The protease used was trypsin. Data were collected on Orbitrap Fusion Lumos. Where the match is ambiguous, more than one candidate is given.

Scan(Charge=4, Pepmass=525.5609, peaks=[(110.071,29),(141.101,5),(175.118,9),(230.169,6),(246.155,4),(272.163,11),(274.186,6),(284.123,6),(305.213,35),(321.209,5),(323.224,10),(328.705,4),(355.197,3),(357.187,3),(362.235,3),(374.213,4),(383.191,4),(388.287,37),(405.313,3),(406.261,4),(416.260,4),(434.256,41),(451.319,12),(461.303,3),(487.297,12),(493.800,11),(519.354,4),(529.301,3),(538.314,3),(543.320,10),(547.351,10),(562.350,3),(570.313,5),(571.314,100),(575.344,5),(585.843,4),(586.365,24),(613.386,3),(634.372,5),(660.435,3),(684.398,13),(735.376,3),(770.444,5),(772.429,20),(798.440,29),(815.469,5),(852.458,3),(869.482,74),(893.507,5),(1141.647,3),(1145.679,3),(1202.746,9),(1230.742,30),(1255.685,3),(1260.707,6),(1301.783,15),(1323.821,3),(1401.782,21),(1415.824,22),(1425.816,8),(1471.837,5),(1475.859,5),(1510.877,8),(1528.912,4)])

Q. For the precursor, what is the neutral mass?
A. It is 2098.214 Da, since (m/z − 1.00728) × 4 gives that value.

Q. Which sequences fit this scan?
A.
1) (tmtpro)-EHINK(tmtpro)PADVIQAR (0.99)

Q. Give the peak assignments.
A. [(571.314, "b2"), (869.482, "y8"), (434.256, "b1"), (305.213, "whole tag"), (1230.742, "b5"), (110.071, "immonium H"), (798.440, "b4"), (586.365, "y5"), (1415.824, "y10"), (772.429, "y7"), (1301.783, "y9"), (684.398, "b3"), (487.297, "y4"), (543.320, "a2"), (547.351, "internal NK(tmtpro)"), (175.118, "y1"), (1202.746, "a5"), (284.123, "internal PAD"), (770.444, "a4"), (1528.912, "y11"), (519.354, "internal NK(tmtpro)-CO"), (406.261, "a1"), (383.191, "internal PADV"), (246.155, "y2"), (374.213, "y3"), (538.314, "b9+++"), (852.458, "y8-NH3"), (357.187, "y3-NH3"), (660.435, "internal INK(tmtpro)")]

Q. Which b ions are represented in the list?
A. b1, b2, b3, b4, b5 and b9.

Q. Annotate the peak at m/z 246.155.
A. m/z 246.155 is y2: the last 2 residues (AR), charge 1+.